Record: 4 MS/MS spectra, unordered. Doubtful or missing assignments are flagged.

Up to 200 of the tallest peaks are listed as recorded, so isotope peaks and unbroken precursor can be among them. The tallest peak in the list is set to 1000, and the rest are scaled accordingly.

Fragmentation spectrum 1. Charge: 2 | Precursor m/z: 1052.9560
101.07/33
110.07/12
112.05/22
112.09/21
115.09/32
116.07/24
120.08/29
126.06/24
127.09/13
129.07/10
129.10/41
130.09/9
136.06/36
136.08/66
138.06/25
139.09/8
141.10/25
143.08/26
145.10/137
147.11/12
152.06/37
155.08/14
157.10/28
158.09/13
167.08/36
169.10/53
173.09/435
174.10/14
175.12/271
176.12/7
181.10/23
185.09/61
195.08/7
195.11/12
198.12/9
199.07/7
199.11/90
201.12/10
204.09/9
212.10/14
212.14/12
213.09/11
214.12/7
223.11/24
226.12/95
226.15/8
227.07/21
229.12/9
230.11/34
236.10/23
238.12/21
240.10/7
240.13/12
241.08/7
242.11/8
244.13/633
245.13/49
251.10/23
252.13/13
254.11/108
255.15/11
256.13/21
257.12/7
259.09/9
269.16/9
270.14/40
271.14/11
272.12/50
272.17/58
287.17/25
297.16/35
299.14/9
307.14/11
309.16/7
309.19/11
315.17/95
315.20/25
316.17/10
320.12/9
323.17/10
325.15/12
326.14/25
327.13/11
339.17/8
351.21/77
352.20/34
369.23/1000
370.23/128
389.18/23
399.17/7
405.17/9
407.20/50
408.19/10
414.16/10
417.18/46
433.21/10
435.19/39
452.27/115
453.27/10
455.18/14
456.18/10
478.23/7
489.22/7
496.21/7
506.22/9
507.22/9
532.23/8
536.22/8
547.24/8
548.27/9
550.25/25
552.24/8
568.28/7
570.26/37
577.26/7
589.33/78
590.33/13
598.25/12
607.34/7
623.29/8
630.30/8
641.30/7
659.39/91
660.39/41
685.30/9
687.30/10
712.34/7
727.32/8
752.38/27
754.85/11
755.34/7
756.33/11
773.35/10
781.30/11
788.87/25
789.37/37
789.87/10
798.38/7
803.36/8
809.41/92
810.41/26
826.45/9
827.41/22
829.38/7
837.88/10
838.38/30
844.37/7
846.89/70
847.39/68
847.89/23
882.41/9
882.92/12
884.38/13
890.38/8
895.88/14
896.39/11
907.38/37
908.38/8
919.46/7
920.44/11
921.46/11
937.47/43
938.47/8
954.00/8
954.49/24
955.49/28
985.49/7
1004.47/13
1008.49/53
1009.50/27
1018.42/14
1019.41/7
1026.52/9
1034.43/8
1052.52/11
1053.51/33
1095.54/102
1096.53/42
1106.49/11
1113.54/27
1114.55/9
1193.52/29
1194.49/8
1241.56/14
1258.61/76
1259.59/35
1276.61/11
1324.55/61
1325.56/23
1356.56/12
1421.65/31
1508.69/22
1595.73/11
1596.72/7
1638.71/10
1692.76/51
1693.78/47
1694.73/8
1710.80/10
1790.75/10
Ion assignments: 175.12 y1, 272.17 y2, 369.23 y3, 687.30 y5, 907.38 y7, 1106.49 y9, 1193.52 y10, 1356.56 y11, 1790.75 y15, 895.88 y15^2+, 173.09 b2, 244.13 b3, 315.17 b4, 158.09 y1-NH3, 255.15 y2-NH3, 351.21 y3-H2O, 352.20 y3-NH3, 452.27 y4-H3PO4, 532.23 y4-H2O, 589.33 y5-H3PO4, 752.38 y6-H3PO4, 809.41 y7-H3PO4, 937.47 y8-H3PO4, 1018.42 y8-NH3, 1008.49 y9-H3PO4, 1095.54 y10-H3PO4, 548.27 y10-H3PO4^2+, 1258.61 y11-H3PO4, 1421.65 y12-H3PO4, 1508.69 y13-H3PO4, 754.85 y13-H3PO4^2+, 1595.73 y14-H3PO4, 1692.76 y15-H3PO4, 846.89 y15-H3PO4^2+, 882.41 y16-H3PO4^2+, 155.08 b2-H2O, 226.12 b3-H2O, 297.16 b4-H2O, 568.28 b7-H2O, 1638.71 b16-H3PO4, 908.38 b17-H2O^2+, 145.10 a2, 287.17 a4, 115.09 int. AA-CO, 141.10 int. AP-CO, 143.08 int. AA, 157.10 int. PS-CO, 167.08 int. PS-H2O, 169.10 int. AP, 185.09 int. PS, 195.11 int. PP, 214.12 int. AAA, 223.11 int. SY-CO, 238.12 int. APS-H2O, 240.13 int. AAP, 251.10 int. SY, 254.11 int. PSS-H2O, 256.13 int. APS, 257.12 int. AQG, 272.12 int. PSS, 414.16 int. SYY, 435.19 int. PSSY, 598.25 int. PSSYY, 101.07 immonium Q, 110.07 immonium H, 112.09 immonium R-NH3, 136.08 immonium Y, 174.10 b2 isotope, 176.12 y1 isotope, 245.13 b3 isotope, 316.17 b4 isotope, 370.23 y3 isotope, 453.27 y4-H3PO4 isotope, 590.33 y5-H3PO4 isotope, 810.41 y7-H3PO4 isotope, 847.39 y15-H3PO4^2+ isotope, 847.89 y15-H3PO4^2+ 2nd isotope, 896.39 y15^2+ isotope, 938.47 y8-H3PO4 isotope, 1009.50 y9-H3PO4 isotope, 1596.72 y14-H3PO4 isotope
Peptide call: TAAAPSSYYSAQGYHT(+79.97)PPR
P(correct): 0.99
From protein: Cell pattern formation-associated protein asm-1 (Asm-1, Q1K6U0)
Organism: Neurospora crassa

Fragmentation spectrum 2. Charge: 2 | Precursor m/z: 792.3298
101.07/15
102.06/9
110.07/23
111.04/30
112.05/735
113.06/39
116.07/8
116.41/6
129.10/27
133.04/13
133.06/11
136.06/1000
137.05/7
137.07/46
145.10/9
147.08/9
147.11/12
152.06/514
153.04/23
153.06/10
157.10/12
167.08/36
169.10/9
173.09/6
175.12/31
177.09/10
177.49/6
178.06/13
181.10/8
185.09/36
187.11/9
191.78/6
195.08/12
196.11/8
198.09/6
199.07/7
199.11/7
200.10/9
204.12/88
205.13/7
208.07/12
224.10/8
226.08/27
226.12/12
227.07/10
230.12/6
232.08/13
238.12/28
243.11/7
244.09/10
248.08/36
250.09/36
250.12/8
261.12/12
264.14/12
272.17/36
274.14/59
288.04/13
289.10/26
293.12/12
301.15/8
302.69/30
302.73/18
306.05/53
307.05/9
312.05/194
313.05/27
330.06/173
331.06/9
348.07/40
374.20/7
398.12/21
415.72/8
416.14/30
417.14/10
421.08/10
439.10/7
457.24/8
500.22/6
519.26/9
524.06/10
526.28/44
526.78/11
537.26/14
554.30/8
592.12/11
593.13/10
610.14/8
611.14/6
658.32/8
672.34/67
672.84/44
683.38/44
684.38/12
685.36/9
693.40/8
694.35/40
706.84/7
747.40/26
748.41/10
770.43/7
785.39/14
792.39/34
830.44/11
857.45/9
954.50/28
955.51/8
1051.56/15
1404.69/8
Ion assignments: 175.12 y1, 683.38 y7, 857.45 y9, 954.50 y10, 1051.56 y11, 526.28 y11^2+, 526.78 y11^2+ isotope, 684.38 y7 isotope, 955.51 y10 isotope
Peptide call: TS(+79.97)PS(+79.97)PPSSPGPAVSR
P(correct): 0.65
Next best: T(+79.97)SPS(+79.97)PPSSPGPAVSR 0.15; T(+79.97)S(+79.97)PSPPSSPGPAVSR 0.10
From protein: Wings apart-like protein C-terminal domain-containing protein (NCU01445, Q1K4R4)
Organism: Neurospora crassa

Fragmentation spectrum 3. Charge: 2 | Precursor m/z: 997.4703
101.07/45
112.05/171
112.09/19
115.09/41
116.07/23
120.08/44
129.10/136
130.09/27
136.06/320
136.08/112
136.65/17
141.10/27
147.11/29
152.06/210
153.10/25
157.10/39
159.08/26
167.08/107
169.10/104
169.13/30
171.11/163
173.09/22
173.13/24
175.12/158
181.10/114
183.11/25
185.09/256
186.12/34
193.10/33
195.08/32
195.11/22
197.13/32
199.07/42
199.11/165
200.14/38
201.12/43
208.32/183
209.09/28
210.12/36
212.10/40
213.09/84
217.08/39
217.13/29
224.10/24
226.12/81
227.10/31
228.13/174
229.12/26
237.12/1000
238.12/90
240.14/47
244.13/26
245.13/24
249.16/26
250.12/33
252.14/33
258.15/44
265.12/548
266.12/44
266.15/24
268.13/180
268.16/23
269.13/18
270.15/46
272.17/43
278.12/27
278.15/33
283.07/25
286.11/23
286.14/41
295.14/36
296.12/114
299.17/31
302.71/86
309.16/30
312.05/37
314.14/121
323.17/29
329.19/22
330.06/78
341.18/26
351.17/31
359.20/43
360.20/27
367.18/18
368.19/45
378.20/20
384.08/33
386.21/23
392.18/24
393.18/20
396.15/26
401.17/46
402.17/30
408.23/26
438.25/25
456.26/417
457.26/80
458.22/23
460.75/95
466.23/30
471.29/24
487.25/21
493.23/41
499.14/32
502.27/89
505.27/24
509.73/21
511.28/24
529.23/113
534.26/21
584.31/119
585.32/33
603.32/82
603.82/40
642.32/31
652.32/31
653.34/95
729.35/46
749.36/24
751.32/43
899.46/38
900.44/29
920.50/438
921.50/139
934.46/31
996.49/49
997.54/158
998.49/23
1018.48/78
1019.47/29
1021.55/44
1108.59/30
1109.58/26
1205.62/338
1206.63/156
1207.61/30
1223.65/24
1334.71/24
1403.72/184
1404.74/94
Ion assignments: 175.12 y1, 359.20 y3, 456.26 y4, 584.31 y5, 751.32 y6, 1018.48 y9, 509.73 y9^2+, 265.12 b2, 378.20 b3, 493.23 b4, 245.13 y2-NH3, 438.25 y4-H2O, 653.34 y6-H3PO4, 920.50 y9-H3PO4, 460.75 y9-H3PO4^2+, 1021.55 y10-H3PO4, 511.28 y10-H3PO4^2+, 1108.59 y11-H3PO4, 1205.62 y12-H3PO4, 603.32 y12-H3PO4^2+, 1403.72 y14-H3PO4, 360.20 b3-H2O, 237.12 a2, 141.10 int. PA-CO, 157.10 int. PS-CO, 167.08 int. PS-H2O, 169.10 int. PA, 171.11 int. AV, 181.10 int. PT-H2O, 185.09 int. PS, 199.11 int. PT, 201.12 int. ID-CO, 213.09 int. DP, 226.12 int. QP, 229.12 int. ID, 252.14 int. TPA-H2O, 268.13 int. TPS-H2O, 270.15 int. TPA, 286.14 int. TPS, 296.12 int. DPT-H2O, 314.14 int. DPT, 323.17 int. QPP, 392.18 int. YID, 101.07 immonium Q, 112.09 immonium R-NH3, 136.08 immonium Y, 238.12 a2 isotope, 266.12 b2 isotope, 457.26 y4 isotope, 585.32 y5 isotope, 603.82 y12-H3PO4^2+ isotope, 921.50 y9-H3PO4 isotope, 1206.63 y12-H3PO4 isotope, 1404.74 y14-H3PO4 isotope
Peptide call: TYIDPTPSTPAVS(+79.97)QPPSR
P(correct): 0.99
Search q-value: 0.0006
From protein: Guanine nucleotide exchange factor Vps9 (NCU07301, V5IMU4)
Organism: Neurospora crassa

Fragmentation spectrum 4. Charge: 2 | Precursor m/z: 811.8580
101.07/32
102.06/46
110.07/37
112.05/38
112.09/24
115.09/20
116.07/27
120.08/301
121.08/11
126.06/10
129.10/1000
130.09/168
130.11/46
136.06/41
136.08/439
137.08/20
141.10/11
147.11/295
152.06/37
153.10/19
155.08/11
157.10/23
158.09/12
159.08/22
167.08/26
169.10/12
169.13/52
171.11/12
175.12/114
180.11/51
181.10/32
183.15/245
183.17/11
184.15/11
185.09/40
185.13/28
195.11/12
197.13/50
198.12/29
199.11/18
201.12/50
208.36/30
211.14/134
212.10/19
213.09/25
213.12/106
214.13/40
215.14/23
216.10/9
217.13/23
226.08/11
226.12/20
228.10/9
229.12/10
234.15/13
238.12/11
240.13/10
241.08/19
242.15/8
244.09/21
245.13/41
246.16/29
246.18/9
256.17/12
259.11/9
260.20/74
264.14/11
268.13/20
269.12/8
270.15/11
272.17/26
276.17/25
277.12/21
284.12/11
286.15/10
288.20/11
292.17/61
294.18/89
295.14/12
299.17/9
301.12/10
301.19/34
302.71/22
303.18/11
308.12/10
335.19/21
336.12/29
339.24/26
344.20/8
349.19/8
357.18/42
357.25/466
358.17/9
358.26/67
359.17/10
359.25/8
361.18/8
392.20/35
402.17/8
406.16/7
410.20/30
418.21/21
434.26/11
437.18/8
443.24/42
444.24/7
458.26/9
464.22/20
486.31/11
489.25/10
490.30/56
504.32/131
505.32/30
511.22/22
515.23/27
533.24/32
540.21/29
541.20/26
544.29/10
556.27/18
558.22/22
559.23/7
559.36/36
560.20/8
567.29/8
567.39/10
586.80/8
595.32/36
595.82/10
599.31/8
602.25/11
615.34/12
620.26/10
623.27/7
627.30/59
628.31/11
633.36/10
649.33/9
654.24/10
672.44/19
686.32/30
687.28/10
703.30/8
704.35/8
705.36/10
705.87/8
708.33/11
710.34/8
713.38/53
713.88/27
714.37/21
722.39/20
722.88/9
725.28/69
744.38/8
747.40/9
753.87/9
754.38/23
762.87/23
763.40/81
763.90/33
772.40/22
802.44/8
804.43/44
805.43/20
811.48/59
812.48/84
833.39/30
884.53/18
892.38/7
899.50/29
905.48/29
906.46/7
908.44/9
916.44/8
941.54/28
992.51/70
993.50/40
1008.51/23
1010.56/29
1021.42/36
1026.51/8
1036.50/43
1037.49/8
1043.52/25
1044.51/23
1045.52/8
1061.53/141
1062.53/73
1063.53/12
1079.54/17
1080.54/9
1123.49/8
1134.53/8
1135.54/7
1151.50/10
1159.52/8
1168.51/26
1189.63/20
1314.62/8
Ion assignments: 147.11 y1, 260.20 y2, 357.25 y3, 504.32 y4, 633.36 y5, 747.40 y6, 804.43 y7, 905.48 y8, 992.51 y9, 1159.52 y10, 336.12 b3, 464.22 b4, 560.20 b10^2+, 129.10 y1-H2O, 130.09 y1-NH3, 339.24 y3-H2O, 486.31 y4-H2O, 1061.53 y10-H3PO4, 1189.63 y11-H3PO4, 595.32 y11-H3PO4^2+, 705.36 y13-H3PO4^2+, 533.24 b5-H3PO4, 620.26 b6-H3PO4, 892.38 b9-H3PO4, 1021.42 b10-H3PO4, 511.22 b10-H3PO4^2+, 1168.51 b11-H3PO4, 308.12 a3, 762.87 parent-H3PO4^2+, 301.12 int. GNE, 349.19 int. GYK, 102.06 immonium E, 120.08 immonium F, 136.08 immonium Y, 121.08 immonium F isotope, 130.11 y1-H2O isotope, 137.08 immonium Y isotope, 358.26 y3 isotope, 505.32 y4 isotope, 595.82 y11-H3PO4^2+ isotope, 705.87 y13-H3PO4^2+ isotope, 1062.53 y10-H3PO4 isotope, 1063.53 y10-H3PO4 2nd isotope
Peptide call: DGYKS(+79.97)STGNEFPIK
P(correct): 0.98
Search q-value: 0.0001
From protein: Uncharacterized protein (NCU07287, Q7S980)
Organism: Neurospora crassa

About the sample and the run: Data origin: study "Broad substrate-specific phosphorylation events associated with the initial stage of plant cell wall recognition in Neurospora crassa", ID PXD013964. Origin (species): Neurospora crassa. The proteins underwent trypsin digestion. Tandem mass spectra were obtained on Q Exactive.